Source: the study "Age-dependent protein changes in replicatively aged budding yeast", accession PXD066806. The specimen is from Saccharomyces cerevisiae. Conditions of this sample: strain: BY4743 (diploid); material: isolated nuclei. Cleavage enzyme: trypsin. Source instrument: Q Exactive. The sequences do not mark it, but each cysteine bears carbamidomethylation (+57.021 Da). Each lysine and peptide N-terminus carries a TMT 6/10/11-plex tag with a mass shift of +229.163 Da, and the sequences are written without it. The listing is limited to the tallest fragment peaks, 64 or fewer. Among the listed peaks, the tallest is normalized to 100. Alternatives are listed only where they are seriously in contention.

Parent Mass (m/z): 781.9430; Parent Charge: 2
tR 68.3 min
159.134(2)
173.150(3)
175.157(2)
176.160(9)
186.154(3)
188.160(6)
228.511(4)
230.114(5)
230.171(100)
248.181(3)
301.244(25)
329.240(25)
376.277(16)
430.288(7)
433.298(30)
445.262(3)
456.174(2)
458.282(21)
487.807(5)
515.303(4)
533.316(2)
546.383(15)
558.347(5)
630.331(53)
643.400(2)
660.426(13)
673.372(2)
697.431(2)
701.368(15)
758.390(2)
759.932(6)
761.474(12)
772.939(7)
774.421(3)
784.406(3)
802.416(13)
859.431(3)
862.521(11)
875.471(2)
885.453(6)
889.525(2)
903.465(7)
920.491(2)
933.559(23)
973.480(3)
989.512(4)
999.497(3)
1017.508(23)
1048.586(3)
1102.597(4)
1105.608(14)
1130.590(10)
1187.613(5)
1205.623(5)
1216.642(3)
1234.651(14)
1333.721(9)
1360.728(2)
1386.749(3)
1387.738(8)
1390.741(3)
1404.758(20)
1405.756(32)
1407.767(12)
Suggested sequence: VEGDATTNLGK (0.99)
PTMs: only the fixed ones | Chemical formula: C61[13C]8H117N15[15N]2O23 | Mass error: -0.2 ppm | Matched intensity: 75% | Protein: Acetolactate synthase catalytic subunit, mitochondrial (ILV2, P07342) | Taxon: Saccharomyces cerevisiae
Explained peaks:
m/z 230.171: cleaved tag
m/z 301.244: a1
m/z 329.240: b1
m/z 376.277: y1
m/z 430.288: a2
m/z 433.298: y2
m/z 458.282: b2
m/z 515.303: b3
m/z 546.383: y3
m/z 630.331: b4
m/z 643.400: y4-NH3
m/z 660.426: y4
m/z 673.372: a5
m/z 701.368: b5
m/z 761.474: y5
m/z 772.939: parent-H2O^2
m/z 774.421: a6
m/z 784.406: b6-H2O
m/z 802.416: b6
m/z 862.521: y6
m/z 875.471: a7
m/z 885.453: b7-H2O
m/z 903.465: b7
m/z 933.559: y7
m/z 989.512: a8
m/z 999.497: b8-H2O
m/z 1017.508: b8
m/z 1048.586: y8
m/z 1102.597: a9
m/z 1105.608: y9
m/z 1130.590: b9
m/z 1187.613: b10
m/z 1216.642: y10-H2O
m/z 1234.651: y10